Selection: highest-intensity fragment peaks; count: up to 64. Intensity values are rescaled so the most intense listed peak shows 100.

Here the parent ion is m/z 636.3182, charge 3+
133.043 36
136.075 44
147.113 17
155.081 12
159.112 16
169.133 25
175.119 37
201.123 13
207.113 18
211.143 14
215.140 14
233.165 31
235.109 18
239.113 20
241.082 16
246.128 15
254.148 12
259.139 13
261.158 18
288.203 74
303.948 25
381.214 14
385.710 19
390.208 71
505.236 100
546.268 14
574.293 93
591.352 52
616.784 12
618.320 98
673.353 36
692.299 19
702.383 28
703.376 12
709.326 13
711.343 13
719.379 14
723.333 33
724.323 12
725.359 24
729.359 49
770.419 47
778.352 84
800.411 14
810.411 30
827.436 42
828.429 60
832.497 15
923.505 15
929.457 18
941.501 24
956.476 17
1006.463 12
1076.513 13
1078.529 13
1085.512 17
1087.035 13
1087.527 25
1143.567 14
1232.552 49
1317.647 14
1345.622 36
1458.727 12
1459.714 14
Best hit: FLGNNYLEEGPVGNDIR
Assignment confidence: fairly high, 90%
Modified residues: none
Chemical formula: C84H127N23O28
Monoisotopic mass: 1905.9221 Da
Mass error: +5.6 ppm
Matched intensity: 40%
Bond coverage: 12 of 16
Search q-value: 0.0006
Taxon: Mus musculus
Order not shown by the fragments: F1-L2, G3-N5, N14-D15
Annotated peaks: 136.075 imm(Y); 175.119 y1; 233.165 a2; 254.148 internal GPV; 259.139 y4++; 261.158 b2; 288.203 y2; 385.710 y7++; 505.236 internal NNYL; 546.268 b5; 574.293 y5; 673.353 y6; 692.299 b6-NH3; 709.326 b6; 729.359 y13-H2O++; 770.419 y7; 810.411 y8-NH3; 827.436 y8; 956.476 y9; 1085.512 y10

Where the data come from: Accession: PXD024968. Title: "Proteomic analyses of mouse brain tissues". This sample is of Mus musculus origin. Proteolysis: trypsin. The spectra come from Q Exactive HF, and fragmentation was by HCD.